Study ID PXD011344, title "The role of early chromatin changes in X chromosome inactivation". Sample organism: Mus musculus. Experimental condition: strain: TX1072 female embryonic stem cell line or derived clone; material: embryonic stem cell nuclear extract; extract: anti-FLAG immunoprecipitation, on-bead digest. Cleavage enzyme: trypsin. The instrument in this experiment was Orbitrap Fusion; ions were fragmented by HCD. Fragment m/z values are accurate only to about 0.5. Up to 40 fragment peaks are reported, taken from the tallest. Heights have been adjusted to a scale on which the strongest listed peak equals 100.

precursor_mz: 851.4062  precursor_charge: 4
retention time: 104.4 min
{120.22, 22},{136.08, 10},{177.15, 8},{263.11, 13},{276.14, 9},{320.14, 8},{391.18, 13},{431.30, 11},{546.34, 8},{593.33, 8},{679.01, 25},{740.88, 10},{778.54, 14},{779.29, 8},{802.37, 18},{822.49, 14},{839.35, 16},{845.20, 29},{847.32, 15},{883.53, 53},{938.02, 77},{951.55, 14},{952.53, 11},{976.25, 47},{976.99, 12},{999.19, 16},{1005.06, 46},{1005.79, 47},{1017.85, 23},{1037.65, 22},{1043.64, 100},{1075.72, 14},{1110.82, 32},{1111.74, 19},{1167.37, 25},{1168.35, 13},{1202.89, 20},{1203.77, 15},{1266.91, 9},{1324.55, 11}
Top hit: AGFDSDYDQALADIRENEQSLLEYLDKQR
Chance of being right: 0.99
PTMs: none | Elemental formula: C146H224N40O54 | Calculated monoisotopic mass: 3401.6012 Da | Intensity explained: 67% | Bond coverage: 15 of 28 | Protein: DNA mismatch repair protein Msh6 (Msh6, P54276) | Location: 928-956 | Protein's organism: Mus musculus
Marked peaks: immonium F (120.22); immonium Y (136.08); b3 (276.14); b4 (391.18); y3 (431.30); y4 (546.34); b6 (593.33); y16+++ (679.01); y18+++ (740.88); y19+++ (778.54); y20+++ (802.37); y6 (822.49); y21+++ (845.20); prec-H2O++++ (847.32); y7 (951.55); y7 isotope (952.53); y24+++ (976.25); y25+++ (1005.06); b18++ (1005.79); y16++ (1017.85); y26+++ (1043.64); y18++ (1110.82); y19++ (1167.37); y20++ (1202.89); y21++ (1266.91); y22++ (1324.55)